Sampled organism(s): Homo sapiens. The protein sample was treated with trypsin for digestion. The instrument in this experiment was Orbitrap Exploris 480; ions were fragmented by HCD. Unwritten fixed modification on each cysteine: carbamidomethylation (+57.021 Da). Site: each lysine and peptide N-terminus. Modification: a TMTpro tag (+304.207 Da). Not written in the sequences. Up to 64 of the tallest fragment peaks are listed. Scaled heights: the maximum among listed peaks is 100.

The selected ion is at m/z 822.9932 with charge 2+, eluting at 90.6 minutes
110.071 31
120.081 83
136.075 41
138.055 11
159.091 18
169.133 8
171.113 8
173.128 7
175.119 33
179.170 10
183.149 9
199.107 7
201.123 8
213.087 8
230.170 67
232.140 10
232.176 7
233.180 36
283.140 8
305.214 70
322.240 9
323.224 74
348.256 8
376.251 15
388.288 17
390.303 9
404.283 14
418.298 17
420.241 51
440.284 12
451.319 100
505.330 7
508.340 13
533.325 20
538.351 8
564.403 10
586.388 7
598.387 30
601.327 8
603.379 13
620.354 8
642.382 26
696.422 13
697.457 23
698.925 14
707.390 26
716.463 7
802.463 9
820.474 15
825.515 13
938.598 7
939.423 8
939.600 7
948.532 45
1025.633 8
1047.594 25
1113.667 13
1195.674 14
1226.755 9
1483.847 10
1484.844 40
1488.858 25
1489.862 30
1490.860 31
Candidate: DLSSLQVFK (prob. 99%)
Modified residues: only the fixed ones
Precursor mass error: -1.5 ppm
Explained intensity: 41%
Backbone bonds with an ion: 8 of 8
Protein: Matrix-remodeling-associated protein 5 (MXRA5, Q9NR99)
Residues: 101-109
Observed mass: 1643.972 Da
Order not shown by the fragments: none
Matched peaks:
mz,ion
451.319,y1
598.387,y2
697.457,y3
825.515,y4
938.598,y5
1025.633,y6
420.241,b1
533.325,b2
620.354,b3
707.390,b4
820.474,b5
948.532,b6
1047.594,b7
802.463,b5-H2O
505.330,a2
120.081,immonium F
305.214,intact tag
939.600,y5 isotope